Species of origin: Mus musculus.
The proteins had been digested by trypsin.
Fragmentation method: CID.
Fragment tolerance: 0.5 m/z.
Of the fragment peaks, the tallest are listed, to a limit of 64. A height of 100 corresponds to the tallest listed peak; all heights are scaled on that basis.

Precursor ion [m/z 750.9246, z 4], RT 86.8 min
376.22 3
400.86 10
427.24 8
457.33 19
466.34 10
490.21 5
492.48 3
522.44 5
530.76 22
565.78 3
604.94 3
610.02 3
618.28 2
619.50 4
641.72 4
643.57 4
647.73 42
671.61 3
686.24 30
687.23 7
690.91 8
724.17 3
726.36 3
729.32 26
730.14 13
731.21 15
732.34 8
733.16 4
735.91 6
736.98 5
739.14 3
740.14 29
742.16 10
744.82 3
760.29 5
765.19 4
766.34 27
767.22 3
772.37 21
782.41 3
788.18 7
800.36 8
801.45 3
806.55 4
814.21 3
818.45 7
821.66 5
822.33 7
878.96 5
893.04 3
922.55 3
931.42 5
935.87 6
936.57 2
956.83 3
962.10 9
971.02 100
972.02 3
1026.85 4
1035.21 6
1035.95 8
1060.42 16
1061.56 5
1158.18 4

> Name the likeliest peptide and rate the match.
(tmt)-MGTLVSLEPSNVANDISK(tmt)PVLTTR 0.99

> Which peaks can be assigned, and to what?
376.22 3 unknown
400.86 10 unknown
427.24 8 unknown
457.33 19 unknown
466.34 10 b7++
490.21 5 y4+
492.48 3 unknown
522.44 5 unknown
530.76 22 b8++
565.78 3 unknown
604.94 3 unknown
610.02 3 unknown
618.28 2 unknown
619.50 4 unknown
641.72 4 unknown
643.57 4 unknown
647.73 42 y16+++
671.61 3 unknown
686.24 30 y6+
687.23 7 y6+ M+1
690.91 8 unknown
724.17 3 unknown
726.36 3 unknown
729.32 26 b12++
730.14 13 unknown
731.21 15 b5+
732.34 8 b5+ M+1
733.16 4 unknown
735.91 6 unknown
736.98 5 unknown
739.14 3 unknown
740.14 29 unknown
742.16 10 unknown
744.82 3 unknown
760.29 5 unknown
765.19 4 unknown
766.34 27 unknown
767.22 3 unknown
772.37 21 y12++
782.41 3 unknown
788.18 7 unknown
800.36 8 b6-H2O+
801.45 3 b6-H2O+ M+1
806.55 4 unknown
814.21 3 unknown
818.45 7 b6+
821.66 5 unknown
822.33 7 unknown
878.96 5 y14++
893.04 3 unknown
922.55 3 y15++
931.42 5 b7+
935.87 6 unknown
936.57 2 unknown
956.83 3 unknown
962.10 9 y16-H2O++
971.02 100 y16++
972.02 3 unknown
1026.85 4 unknown
1035.21 6 unknown
1035.95 8 unknown
1060.42 16 b8+
1061.56 5 b8+ M+1
1158.18 4 b18++